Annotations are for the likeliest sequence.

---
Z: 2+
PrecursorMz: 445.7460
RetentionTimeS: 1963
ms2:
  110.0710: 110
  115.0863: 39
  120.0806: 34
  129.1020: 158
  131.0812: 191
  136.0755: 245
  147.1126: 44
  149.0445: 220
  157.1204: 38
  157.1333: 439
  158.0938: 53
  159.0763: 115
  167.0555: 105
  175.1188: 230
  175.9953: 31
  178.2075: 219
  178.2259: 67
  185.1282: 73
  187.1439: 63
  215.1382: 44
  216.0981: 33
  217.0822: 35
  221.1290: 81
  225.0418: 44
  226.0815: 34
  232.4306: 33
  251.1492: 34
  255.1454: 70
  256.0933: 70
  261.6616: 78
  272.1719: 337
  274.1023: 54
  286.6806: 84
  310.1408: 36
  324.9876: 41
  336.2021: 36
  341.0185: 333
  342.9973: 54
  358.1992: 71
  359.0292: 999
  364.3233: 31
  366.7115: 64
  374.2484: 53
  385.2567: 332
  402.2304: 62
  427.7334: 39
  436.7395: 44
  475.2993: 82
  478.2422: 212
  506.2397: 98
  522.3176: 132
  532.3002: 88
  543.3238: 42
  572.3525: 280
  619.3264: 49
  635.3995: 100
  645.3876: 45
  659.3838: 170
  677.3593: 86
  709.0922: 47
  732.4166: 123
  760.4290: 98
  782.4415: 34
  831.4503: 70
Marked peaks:
175.1188 y1
272.1719 y2
385.2567 y3
522.3176 y4
261.6616 y4²⁺
635.3995 y5
732.4166 y6
366.7115 y6²⁺
402.2304 y7²⁺
159.0763 b2
256.0933 b3
506.2397 b5
619.3264 b6
158.0938 y1-NH3
255.1454 y2-NH3
358.1992 y6-NH3²⁺
131.0812 a2
478.2422 a5
436.7395 precursor-H2O²⁺
110.0710 imm H
Potential peptides:
- SAN[Ammonia-loss]LHLPR 90%
Mods: ammonia loss on N3
Calculated monoisotopic mass: 889.4770 Da
Precursor error: +0.5 ppm
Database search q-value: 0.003
Observed mass: 889.477 Da

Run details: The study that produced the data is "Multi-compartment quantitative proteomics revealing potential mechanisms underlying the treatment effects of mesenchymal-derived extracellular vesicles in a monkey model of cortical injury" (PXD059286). Material from Macaca mulatta was analysed. Aged female rhesus monkeys received a cortical injury to the hand area of primary motor cortex and were given intravenous vehicle (PBS) or mesenchymal stromal cell-derived extracellular vesicles; brain tissue, CSF and plasma proteomes were profiled over time. These runs are depleted plasma collected 14 days after injury, before the second infusion, from six monkeys. Sample conditions: material: depleted plasma; health: cortical injury of primary motor cortex; time: 14 days after injury (before second infusion). Protein cleavage by trypsin. Instrument and fragmentation method: Orbitrap Fusion Lumos, HCD.